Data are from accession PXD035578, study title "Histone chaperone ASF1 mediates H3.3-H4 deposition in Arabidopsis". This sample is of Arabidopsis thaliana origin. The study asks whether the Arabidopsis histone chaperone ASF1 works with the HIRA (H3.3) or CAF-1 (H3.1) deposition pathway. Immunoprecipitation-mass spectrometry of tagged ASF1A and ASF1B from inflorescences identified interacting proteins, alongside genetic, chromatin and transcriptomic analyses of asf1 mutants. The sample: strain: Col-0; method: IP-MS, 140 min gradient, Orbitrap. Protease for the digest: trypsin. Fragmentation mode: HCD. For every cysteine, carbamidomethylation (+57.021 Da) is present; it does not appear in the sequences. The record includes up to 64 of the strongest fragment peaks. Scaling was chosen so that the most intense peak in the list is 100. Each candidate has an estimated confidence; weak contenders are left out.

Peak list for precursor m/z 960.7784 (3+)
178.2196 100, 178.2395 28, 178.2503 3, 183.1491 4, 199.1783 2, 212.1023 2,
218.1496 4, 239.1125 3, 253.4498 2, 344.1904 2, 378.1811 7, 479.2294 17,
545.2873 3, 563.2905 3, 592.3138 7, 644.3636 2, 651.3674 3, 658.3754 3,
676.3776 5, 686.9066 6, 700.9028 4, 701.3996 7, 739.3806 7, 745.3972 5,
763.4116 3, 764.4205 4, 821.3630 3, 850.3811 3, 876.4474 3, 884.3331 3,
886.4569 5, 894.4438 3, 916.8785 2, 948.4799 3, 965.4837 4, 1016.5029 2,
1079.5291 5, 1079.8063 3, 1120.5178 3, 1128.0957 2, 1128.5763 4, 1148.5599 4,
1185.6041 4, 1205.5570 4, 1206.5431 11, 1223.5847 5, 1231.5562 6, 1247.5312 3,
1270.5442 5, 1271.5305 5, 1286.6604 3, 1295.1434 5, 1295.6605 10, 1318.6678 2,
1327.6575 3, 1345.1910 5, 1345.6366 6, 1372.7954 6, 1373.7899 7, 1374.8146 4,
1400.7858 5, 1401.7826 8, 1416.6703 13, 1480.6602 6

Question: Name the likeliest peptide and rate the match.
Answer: HTGPGLLSMANSGPNTNGCQFFITCAK
Estimated probability: 0.99

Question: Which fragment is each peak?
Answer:
| m/z | ion |
|---|---|
| 218.1496 | y2 |
| 378.1811 | y3 |
| 479.2294 | y4 |
| 592.3138 | y5 |
| 739.3806 | y6 |
| 886.4569 | y7 |
| 1231.5562 | y10 |
| 239.1125 | b2 |
| 563.2905 | b6 |
| 676.3776 | b7 |
| 763.4116 | b8 |
| 894.4438 | b9 |
| 965.4837 | b10 |
| 1079.5291 | b11 |
| 1223.5847 | b13 |
| 545.2873 | b6-18 |
| 658.3754 | b7-18 |
| 745.3972 | b8-18 |
| 876.4474 | b9-18 |
| 1148.5599 | b12-18 |
| 1205.5570 | b13-18 |
| 1206.5431 | b13-17 |
| 1416.6703 | b15-18 |
| 212.1023 | internal-GPG |

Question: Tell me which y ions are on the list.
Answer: y2, y3, y4, y5, y6, y7 and y10.